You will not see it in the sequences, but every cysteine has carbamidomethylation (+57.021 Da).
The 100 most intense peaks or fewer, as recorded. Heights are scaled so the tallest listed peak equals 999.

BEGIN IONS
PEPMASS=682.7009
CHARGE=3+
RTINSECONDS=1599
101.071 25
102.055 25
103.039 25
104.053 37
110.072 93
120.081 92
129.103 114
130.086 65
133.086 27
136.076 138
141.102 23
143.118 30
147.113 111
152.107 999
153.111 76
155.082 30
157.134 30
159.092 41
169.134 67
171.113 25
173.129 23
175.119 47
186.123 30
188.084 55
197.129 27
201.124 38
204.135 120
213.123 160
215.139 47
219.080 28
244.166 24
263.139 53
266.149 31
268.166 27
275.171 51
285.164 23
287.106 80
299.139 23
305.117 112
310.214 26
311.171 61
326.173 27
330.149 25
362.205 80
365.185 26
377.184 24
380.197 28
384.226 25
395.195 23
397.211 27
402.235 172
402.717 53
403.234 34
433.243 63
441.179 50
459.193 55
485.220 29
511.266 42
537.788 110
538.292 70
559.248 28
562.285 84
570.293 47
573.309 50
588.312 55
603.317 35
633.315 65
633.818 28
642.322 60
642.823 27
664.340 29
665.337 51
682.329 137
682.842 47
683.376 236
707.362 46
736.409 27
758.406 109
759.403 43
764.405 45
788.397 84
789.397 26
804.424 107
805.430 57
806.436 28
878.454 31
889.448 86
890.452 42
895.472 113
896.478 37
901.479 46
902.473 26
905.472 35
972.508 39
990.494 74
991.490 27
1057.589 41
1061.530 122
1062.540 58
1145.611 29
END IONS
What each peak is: 147.113 y1; 204.135 y2; 402.235 y4; 588.312 y5; 788.397 y7; 901.479 y8; 972.508 y9; 285.164 b3; 511.266 b5; 665.337 b7; 764.405 b8; 878.454 b9; 537.788 b10²⁺; 1145.611 b11; 573.309 b11²⁺; 129.103 y1-H2O; 130.086 y1-NH3; 186.123 y2-H2O; 384.226 y4-H2O; 101.071 a2; 736.409 a8; 102.055 E immonium; 159.092 W immonium; 538.292 b10²⁺ 13C; 789.397 y7 13C
Suggested sequence: GARPEPGVNK[Crotonyl]AIAEWPTGK (0.90)
Mods: crotonylation on K10; Error: +5.6 ppm; Backbone bonds with an ion: 12 of 18; Source protein: Type I restriction enzyme EcoKI endonuclease subunit (hsdR, P08956); Protein's organism: Escherichia coli; Precursor neutral mass: 2045.081 Da; Residues whose order the peaks leave open: G1-R3, P4-E5, P6-G7, A13-E14, P16-T17

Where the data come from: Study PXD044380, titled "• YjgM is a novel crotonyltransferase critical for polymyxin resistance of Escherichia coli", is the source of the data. The sample was sourced from Escherichia coli. The sample was digested using trypsin. MS2 spectra: HCD, acquired on Q Exactive.